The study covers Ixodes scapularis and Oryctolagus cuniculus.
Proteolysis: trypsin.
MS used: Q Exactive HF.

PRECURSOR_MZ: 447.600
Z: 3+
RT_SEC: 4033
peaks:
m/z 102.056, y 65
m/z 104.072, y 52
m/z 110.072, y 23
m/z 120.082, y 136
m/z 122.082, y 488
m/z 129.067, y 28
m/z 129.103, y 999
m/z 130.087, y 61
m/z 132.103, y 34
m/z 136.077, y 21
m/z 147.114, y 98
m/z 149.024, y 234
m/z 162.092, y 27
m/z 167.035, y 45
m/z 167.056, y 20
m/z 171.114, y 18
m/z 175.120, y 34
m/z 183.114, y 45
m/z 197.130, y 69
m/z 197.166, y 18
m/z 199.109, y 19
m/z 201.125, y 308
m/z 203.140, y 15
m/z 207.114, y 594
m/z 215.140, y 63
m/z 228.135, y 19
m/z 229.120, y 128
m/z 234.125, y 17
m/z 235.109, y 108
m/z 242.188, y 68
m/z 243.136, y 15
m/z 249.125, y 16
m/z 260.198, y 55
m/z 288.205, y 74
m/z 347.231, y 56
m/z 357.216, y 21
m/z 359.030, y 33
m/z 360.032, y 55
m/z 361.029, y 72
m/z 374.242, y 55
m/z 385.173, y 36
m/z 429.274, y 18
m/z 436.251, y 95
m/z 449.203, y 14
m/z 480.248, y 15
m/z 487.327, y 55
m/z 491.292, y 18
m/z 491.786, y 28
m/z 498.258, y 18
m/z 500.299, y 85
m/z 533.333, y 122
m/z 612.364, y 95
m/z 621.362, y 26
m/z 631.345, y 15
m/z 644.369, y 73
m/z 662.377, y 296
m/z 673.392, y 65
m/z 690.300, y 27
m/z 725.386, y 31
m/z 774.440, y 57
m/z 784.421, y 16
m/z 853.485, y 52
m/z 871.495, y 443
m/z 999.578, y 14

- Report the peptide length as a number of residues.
  The peptide has 12 residues.

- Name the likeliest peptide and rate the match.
  VEIKPTGEINLK (confidence 0.99)

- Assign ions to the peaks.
  129.103: y1-H2O
871.495: y8
201.125: a2
229.120: b2
147.114: y1
612.364: y11-H2O^2
436.251: y8^2
500.299: y9^2
242.188: y2-H2O
102.056: immonium E
673.392: y6
130.087: y1-NH3
774.440: y7
374.242: y3
487.327: y4
260.198: y2
853.485: y8-H2O
385.173: internal PTGE
491.786: y9-NH3^2
621.362: y11^2
357.216: y3-NH3
498.258: internal PTGEI
491.292: y9-H2O^2

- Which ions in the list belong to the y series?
  y1, y2, y3, y4, y6, y7, y8, y9 and y11.

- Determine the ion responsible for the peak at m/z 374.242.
  Peak at m/z 374.242, assigned y3: the last 3 residues (NLK), charge 1+.